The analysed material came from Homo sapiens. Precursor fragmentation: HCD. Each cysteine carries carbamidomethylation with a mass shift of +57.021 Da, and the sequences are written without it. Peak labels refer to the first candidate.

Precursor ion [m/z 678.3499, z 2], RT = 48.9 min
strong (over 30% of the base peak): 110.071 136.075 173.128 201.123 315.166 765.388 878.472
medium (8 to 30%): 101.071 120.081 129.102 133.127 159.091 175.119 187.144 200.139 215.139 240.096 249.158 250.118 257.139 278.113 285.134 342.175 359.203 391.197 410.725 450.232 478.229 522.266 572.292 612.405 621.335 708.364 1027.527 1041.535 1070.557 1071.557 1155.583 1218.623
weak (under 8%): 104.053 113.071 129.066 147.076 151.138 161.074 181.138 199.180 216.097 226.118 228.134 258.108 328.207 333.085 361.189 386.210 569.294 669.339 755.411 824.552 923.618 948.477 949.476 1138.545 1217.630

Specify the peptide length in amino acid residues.
Peptide length = 12 residues.

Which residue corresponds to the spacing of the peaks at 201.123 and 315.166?
The gap amounts to 114.043; the matching residue is asparagine (N) at residue mass 114.043.

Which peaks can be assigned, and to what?
y1 +R = 175.119, y3 +PS = 359.203, y4 +Y = 522.266, y5 +V = 621.335, y6 +S = 708.364, y7 +G = 765.388, y8 +L = 878.472, y9 +Y = 1041.535, y10 +N = 1155.583, b2 +SI = 201.123, b3 +N = 315.166, b4 +Y = 478.229, y3-NH3 = 342.175, y10-NH3 = 1138.545, a2 = 173.128, a4 = 450.232, precursor-H2O(2+) = 669.339, int. IN-CO = 200.139, int. IN = 228.134, int. NY-CO = 250.118, int. NY = 278.113, int. INY = 391.197, imm(Y) = 136.075

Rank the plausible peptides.
SINYLGSVYPSR
Reliability: confident

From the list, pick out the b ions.
b2, b3 and b4.

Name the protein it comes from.
3-ketodihydrosphingosine reductase (KDSR, Q06136), residues 143 to 154.

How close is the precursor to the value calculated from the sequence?
The theoretical m/z is 678.3513, which gives an error of -2.1 ppm.

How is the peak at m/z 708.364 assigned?
m/z 708.364 is identified as y6, representing the last 6 residues (SVYPSR), charge 1+.